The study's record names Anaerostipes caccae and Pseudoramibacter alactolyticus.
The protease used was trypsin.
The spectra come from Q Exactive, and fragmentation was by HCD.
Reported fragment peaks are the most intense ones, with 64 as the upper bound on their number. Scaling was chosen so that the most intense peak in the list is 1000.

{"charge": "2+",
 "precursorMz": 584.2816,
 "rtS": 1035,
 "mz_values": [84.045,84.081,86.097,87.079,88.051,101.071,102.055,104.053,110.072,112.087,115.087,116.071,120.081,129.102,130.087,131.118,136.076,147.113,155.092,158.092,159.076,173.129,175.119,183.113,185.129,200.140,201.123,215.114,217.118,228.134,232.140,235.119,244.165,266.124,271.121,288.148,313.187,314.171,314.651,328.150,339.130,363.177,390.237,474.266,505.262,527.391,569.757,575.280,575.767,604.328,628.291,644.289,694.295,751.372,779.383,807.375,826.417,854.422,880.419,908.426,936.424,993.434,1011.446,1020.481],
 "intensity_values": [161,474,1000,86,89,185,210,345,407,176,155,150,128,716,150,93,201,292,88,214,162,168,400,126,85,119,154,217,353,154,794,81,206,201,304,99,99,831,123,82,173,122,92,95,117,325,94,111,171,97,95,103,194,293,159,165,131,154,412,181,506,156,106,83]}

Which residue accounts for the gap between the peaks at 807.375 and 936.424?
The gap amounts to 129.049; the matching residue is glutamate (E) at residue mass 129.043.

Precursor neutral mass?
1166.549 Da, i.e. (m/z − 1.00728) × 2.

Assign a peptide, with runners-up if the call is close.
MREYNLEGR
Certainty: firm
Runners-up: none found

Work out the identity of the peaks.
imm E-H2O: 84.05
imm L/I: 86.10
imm E: 102.06
imm M: 104.05
imm R-NH3: 112.09
imm Y: 136.08
y1-NH3: 158.09
y1: 175.12
y2-NH3: 215.11
y2: 232.14
b2-NH3: 271.12
b2: 288.15
y4: 474.27
p-H2O++: 575.28
p-NH3++: 575.77
b5: 694.30
y6: 751.37
a6: 779.38
b6: 807.38
y7: 880.42
a7: 908.43
b7: 936.42
b8: 993.43